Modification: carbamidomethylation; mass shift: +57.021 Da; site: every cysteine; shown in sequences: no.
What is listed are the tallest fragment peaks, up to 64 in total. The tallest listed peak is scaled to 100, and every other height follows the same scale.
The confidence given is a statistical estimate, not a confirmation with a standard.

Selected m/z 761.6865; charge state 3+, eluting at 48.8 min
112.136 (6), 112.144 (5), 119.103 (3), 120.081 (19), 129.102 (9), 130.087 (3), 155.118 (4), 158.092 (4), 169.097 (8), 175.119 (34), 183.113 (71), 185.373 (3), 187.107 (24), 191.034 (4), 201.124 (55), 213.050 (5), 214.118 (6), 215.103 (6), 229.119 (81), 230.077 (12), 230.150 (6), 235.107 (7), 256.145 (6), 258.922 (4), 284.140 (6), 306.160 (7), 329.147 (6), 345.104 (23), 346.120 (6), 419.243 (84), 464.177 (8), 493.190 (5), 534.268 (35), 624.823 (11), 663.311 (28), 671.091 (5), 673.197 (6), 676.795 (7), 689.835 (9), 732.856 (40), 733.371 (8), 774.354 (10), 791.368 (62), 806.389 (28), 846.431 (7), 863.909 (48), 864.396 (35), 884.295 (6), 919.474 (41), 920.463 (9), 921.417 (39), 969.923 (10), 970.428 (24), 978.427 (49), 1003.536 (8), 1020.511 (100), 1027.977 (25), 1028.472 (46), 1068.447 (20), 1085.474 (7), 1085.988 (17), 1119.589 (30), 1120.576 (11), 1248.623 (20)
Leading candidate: LDVNDDFSEEVTKQEDLMR
Estimated probability: 99%
PTMs: none
Formula: C95H151N25O38S
Theoretical neutral mass: 2282.0373 Da
Matched intensity: 76%
Protein match: Deoxyguanosine kinase, mitochondrial (DGUOK, Q16854)
Species: Homo sapiens
Precursor neutral mass: 2282.038 Da
Fragment assignments: imm F 120.081, y1-NH3 158.092, y1 175.119, int. DV-CO 187.107, a2 201.124, int. VN 214.118, int. DV 215.103, b2 229.119, int. ND 230.077, int. TK 230.150, int. FS 235.107, y2 306.160, int. DVN 329.147, int. NDD 345.104, y3 419.243, int. FSEE 493.190, y4 534.268, y10++ 624.823, y5 663.311, y12++ 732.856, y6-NH3 774.354, y6 791.368, y13++ 806.389, y14++ 863.909, y7 919.474, y15++ 921.417, y16-NH3++ 969.923, y16++ 978.427, y8 1020.511, y17++ 1027.977, y17++ isotope 1028.472, y18++ 1085.474, y9 1119.589, y10 1248.623

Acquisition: Species: Homo sapiens. These are HCD spectra.